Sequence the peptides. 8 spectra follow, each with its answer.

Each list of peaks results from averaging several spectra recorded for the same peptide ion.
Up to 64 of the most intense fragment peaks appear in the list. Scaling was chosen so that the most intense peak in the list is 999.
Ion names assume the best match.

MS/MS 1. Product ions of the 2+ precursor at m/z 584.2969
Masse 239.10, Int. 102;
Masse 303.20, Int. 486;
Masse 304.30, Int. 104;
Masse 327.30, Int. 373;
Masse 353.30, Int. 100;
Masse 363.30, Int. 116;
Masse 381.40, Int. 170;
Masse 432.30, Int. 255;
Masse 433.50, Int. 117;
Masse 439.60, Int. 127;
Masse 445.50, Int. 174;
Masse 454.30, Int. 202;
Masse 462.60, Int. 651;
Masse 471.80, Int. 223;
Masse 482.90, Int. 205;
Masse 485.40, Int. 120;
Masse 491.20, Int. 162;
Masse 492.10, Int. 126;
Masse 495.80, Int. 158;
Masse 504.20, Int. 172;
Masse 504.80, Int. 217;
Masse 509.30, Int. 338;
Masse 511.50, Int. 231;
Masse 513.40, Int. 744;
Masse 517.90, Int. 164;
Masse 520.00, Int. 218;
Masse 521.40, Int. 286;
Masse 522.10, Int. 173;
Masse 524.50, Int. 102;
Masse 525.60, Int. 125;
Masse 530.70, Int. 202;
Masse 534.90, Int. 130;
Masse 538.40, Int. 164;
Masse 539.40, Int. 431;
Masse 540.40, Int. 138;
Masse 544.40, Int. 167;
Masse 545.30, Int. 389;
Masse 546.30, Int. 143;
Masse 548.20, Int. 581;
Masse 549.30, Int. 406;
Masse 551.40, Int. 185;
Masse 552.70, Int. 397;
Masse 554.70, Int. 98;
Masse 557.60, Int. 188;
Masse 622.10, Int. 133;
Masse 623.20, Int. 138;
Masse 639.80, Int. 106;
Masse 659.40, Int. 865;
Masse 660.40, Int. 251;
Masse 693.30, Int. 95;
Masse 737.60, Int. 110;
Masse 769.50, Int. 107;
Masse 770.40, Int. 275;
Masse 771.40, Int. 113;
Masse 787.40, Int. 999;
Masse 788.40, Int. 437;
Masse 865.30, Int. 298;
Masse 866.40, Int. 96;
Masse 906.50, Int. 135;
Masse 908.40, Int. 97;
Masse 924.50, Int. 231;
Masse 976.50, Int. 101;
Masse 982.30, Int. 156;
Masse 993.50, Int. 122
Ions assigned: {"303.20": "y2", "432.30": "y3", "545.30": "y4", "659.40": "y5", "787.40": "y6", "924.50": "y7", "513.40": "y8 2+", "509.30": "b5", "993.50": "b9", "770.40": "y6-NH3", "906.50": "y7-H2O", "363.30": "b4-H2O", "491.20": "b5-H2O", "976.50": "b9-NH3", "353.30": "a4", "546.30": "y4 13C", "660.40": "y5 13C", "771.40": "y6-NH3 13C", "788.40": "y6 13C"}
Proposed sequence: AATHQNLEQR, almost certain
PTMs: none
Share of listed intensity explained: 41%

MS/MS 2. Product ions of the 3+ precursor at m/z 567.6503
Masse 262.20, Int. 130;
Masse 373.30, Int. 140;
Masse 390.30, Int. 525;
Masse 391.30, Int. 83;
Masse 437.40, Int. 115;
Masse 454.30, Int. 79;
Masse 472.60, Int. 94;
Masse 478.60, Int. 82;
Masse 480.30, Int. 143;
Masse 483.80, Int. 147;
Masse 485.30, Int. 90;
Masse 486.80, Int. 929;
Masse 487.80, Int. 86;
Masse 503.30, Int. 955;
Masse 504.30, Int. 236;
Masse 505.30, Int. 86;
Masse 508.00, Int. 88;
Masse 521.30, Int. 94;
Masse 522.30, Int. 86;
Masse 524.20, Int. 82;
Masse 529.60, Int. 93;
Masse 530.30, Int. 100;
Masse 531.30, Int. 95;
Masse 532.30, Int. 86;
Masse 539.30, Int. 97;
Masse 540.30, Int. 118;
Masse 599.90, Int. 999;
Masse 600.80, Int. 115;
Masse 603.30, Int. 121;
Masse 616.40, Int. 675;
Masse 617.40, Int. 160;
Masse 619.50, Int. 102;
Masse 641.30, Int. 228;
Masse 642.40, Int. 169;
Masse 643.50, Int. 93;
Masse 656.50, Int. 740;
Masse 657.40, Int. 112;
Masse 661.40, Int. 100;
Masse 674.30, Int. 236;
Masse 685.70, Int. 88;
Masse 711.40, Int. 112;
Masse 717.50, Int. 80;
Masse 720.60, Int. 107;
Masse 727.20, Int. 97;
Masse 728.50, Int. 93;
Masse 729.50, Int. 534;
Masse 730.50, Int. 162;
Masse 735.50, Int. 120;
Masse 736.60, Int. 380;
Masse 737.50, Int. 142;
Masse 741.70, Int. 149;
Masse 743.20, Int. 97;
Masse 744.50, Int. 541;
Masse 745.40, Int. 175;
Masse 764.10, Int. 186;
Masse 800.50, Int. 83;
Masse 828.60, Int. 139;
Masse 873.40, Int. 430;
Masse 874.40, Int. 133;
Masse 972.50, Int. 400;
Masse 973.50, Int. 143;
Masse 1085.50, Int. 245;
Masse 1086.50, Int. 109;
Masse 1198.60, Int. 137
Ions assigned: {"262.20": "y2", "390.30": "y3", "503.30": "y4", "616.40": "y5", "729.50": "y6", "828.60": "y7", "685.70": "y13 2+", "603.30": "b6", "674.30": "b7", "873.40": "b9", "437.40": "b9 2+", "972.50": "b10", "486.80": "b10 2+", "1085.50": "b11", "1198.60": "b12", "656.50": "b13 2+", "720.60": "b14 2+", "764.10": "b15 2+", "485.30": "y4-H2O", "717.50": "a8", "373.30": "b8 2+ or y3-NH3", "711.40": "b14-H2O 2+ or y6-H2O", "391.30": "y3 13C", "617.40": "y5 13C", "730.50": "y6 13C", "874.40": "b9 13C", "973.50": "b10 13C", "1086.50": "b11 13C"}
Proposed sequence: AM(+15.99)LGDVAAQVLLLQSR, almost certain
PTMs: oxidation on M2
Share of listed intensity explained: 58%

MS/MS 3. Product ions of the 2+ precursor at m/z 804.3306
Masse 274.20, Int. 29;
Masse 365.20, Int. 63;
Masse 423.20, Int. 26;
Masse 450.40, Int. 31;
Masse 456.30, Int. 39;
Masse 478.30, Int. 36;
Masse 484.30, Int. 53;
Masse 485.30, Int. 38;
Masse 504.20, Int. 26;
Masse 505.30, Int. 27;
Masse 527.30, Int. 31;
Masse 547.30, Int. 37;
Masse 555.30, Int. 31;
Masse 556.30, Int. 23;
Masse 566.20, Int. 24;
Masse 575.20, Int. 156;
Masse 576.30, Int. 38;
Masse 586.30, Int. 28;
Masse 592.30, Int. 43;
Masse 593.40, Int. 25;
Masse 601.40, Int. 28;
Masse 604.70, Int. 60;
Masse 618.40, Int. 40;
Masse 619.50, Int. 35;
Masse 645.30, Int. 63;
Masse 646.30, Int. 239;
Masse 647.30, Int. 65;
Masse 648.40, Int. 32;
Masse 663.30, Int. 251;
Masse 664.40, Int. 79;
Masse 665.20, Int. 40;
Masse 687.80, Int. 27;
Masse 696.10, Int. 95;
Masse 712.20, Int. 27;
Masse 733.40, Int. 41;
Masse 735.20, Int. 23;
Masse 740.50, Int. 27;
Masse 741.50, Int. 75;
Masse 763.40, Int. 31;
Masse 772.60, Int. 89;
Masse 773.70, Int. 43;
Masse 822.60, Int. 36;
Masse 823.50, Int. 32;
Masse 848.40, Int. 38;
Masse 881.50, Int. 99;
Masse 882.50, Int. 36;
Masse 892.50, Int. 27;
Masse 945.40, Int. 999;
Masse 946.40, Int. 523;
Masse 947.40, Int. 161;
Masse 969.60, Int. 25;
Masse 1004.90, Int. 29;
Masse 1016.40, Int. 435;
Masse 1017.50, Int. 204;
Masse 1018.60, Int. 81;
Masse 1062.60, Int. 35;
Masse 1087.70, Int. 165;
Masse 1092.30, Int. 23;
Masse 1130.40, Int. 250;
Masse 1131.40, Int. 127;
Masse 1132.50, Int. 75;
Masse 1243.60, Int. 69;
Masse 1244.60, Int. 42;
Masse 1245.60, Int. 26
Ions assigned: {"423.20": "y3", "586.30": "y4", "733.40": "y5", "848.40": "y6", "945.40": "y7", "1016.40": "y8", "1130.40": "y9", "1243.60": "y10", "696.10": "y11 2+", "365.20": "b3", "478.30": "b4", "592.30": "b5", "663.30": "b6", "575.20": "b5-NH3", "645.30": "b6-H2O", "646.30": "b6-NH3", "576.30": "b5-NH3 13C", "647.30": "b6-NH3 13C", "664.40": "b6 13C", "946.40": "y7 13C", "1017.50": "y8 13C", "1131.40": "y9 13C", "1244.60": "y10 13C"}
Proposed sequence: GC(+57.02)FLNAPDM(+15.99)YM(+15.99)EK, almost certain
PTMs: carbamidomethylation on C2, oxidation on M9 and oxidation on M11
Share of listed intensity explained: 68%

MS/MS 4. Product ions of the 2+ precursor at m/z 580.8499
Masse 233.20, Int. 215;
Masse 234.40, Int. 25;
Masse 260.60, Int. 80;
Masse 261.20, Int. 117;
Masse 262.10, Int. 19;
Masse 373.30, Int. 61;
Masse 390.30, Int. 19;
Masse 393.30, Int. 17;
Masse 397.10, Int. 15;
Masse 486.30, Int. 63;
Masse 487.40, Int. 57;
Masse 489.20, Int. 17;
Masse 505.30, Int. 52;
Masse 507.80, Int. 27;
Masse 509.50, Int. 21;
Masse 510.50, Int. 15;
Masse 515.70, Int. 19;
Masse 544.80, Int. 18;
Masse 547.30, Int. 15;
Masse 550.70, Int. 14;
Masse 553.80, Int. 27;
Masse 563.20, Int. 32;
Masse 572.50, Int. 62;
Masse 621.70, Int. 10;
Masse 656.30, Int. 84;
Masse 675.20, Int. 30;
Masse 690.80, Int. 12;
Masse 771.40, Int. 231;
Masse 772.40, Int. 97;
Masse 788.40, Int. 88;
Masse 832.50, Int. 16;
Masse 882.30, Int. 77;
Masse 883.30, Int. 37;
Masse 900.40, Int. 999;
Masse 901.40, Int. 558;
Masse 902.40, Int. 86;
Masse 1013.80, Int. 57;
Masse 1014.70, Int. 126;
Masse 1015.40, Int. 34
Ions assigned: {"373.30": "y3", "486.30": "y4", "656.30": "y6", "771.40": "y7", "900.40": "y8", "1013.80": "y9", "261.20": "b2", "505.30": "b4", "675.20": "b6", "788.40": "b7", "1014.70": "b9", "233.20": "a2", "772.40": "y7 13C"}
Proposed sequence: FIEDGLLLIK, almost certain
PTMs: none
Share of listed intensity explained: 63%

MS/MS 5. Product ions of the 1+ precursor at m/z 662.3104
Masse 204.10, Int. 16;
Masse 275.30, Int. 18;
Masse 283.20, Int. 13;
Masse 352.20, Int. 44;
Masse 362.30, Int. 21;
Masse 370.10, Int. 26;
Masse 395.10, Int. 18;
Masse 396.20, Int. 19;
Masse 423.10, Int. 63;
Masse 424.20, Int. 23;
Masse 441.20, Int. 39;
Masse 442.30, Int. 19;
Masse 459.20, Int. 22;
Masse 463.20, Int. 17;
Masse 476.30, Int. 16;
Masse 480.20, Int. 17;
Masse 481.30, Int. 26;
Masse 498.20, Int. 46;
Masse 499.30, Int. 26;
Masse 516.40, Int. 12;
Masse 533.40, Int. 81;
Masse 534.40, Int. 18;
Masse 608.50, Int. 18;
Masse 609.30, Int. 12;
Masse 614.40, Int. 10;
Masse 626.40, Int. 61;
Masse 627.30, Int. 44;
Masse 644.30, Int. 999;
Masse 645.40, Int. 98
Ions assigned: {"362.30": "y4", "533.40": "y6", "441.20": "b5-H2O", "644.30": "prec-H2O", "534.40": "y6 13C"}
Proposed sequence: EGNSAGK, almost certain
PTMs: none
Share of listed intensity explained: 63%

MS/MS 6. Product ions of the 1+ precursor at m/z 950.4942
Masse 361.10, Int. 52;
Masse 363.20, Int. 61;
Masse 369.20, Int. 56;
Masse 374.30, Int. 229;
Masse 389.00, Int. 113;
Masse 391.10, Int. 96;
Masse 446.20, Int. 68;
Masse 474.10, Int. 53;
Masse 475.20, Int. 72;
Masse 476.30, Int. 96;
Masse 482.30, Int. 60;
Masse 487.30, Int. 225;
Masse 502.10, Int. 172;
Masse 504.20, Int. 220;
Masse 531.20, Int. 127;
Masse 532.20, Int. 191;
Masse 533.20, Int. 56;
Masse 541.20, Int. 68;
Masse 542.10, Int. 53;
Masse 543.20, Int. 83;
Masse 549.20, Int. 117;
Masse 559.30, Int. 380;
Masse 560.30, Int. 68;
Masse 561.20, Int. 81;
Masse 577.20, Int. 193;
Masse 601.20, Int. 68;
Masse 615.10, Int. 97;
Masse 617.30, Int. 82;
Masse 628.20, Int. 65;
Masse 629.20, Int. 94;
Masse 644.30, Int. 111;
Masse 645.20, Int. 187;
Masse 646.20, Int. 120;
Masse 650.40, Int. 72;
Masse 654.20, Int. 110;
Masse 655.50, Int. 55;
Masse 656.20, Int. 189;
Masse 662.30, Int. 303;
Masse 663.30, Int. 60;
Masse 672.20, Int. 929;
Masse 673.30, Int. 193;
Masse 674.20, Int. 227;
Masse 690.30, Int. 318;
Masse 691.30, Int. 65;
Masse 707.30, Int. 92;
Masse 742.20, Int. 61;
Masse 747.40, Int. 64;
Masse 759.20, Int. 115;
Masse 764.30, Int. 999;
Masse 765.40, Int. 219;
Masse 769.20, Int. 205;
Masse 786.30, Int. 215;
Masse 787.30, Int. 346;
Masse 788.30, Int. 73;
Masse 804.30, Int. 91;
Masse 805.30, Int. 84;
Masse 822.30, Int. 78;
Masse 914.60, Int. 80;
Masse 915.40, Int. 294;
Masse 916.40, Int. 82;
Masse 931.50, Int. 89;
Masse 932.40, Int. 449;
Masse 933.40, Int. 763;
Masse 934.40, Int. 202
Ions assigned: {"374.30": "y3", "487.30": "y4", "707.30": "y6", "764.30": "y7", "577.20": "b6", "690.30": "b7", "804.30": "b8", "559.30": "b6-H2O", "672.20": "b7-H2O", "786.30": "b8-H2O", "787.30": "b8-NH3", "549.20": "a6", "662.30": "a7", "932.40": "prec-H2O", "933.40": "prec-NH3", "560.30": "b6-H2O 13C", "673.30": "b7-H2O 13C", "691.30": "b7 13C", "765.40": "y7 13C", "788.30": "b8-NH3 13C"}
Proposed sequence: GEGGYLLNK, almost certain
PTMs: none
Share of listed intensity explained: 57%

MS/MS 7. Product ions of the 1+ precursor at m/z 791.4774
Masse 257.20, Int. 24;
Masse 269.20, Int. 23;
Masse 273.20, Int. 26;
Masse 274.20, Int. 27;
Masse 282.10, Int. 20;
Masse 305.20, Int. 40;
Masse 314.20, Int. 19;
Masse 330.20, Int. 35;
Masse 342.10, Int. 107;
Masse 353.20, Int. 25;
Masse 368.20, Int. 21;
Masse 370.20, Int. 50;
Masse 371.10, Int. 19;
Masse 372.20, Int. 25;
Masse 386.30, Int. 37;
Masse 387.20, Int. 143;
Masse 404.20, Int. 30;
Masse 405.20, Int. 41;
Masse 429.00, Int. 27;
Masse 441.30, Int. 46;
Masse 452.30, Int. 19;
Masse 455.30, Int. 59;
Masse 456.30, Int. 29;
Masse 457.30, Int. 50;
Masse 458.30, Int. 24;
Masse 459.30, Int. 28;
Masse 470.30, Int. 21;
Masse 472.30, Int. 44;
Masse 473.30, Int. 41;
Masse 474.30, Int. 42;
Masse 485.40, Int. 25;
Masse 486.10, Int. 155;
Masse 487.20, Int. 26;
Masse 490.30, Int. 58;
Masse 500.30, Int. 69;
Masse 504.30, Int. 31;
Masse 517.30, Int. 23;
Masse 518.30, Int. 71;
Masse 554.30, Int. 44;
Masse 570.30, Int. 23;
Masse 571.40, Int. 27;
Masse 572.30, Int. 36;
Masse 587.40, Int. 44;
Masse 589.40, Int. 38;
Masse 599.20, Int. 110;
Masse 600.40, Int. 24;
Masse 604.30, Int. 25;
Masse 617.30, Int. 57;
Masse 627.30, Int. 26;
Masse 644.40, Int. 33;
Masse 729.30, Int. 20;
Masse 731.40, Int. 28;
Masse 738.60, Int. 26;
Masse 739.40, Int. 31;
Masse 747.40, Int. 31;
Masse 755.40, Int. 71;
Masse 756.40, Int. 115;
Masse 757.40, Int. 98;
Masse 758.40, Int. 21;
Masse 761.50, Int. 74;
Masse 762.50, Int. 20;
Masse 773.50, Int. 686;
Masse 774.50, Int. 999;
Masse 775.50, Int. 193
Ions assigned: {"387.20": "b4-H2O", "599.20": "b6-H2O", "773.50": "prec-H2O", "774.50": "prec-NH3"}
Proposed sequence: FGLSLVR, almost certain
PTMs: none
Share of listed intensity explained: 43%

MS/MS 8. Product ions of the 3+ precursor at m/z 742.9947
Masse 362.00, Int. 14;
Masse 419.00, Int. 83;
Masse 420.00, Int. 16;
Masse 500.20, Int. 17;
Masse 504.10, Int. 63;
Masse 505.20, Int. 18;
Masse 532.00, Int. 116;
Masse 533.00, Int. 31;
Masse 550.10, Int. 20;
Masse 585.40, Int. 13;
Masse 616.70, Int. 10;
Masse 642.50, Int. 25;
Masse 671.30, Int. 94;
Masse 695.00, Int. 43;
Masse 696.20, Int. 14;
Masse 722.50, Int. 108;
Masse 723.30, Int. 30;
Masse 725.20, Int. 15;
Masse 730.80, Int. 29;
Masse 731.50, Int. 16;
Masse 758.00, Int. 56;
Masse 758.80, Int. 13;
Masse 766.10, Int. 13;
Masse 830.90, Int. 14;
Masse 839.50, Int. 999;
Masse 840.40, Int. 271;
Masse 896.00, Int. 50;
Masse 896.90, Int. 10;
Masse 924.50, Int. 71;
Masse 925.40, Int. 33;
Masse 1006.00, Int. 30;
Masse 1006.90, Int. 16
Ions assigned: {"642.50": "y11 2+", "722.50": "y12 2+", "758.00": "y13 2+", "839.50": "y14 2+", "419.00": "b4", "550.10": "b5", "671.30": "b12 2+", "896.00": "y15-H2O 2+", "924.50": "y16-H2O 2+", "1006.00": "y17-H2O 2+", "532.00": "b5-H2O", "420.00": "b4 13C", "533.00": "b5-H2O 13C"}
Proposed sequence: E(-18.01)SYGMYAC(+57.02)NGILFNHESPR, highly likely
PTMs: cyclisation to pyroglutamate on E1 and carbamidomethylation on C8
Share of listed intensity explained: 72%

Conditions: Organism: Escherichia coli. Fragmented using CID. Fragments were measured at unit resolution, so match them within 0.5 m/z.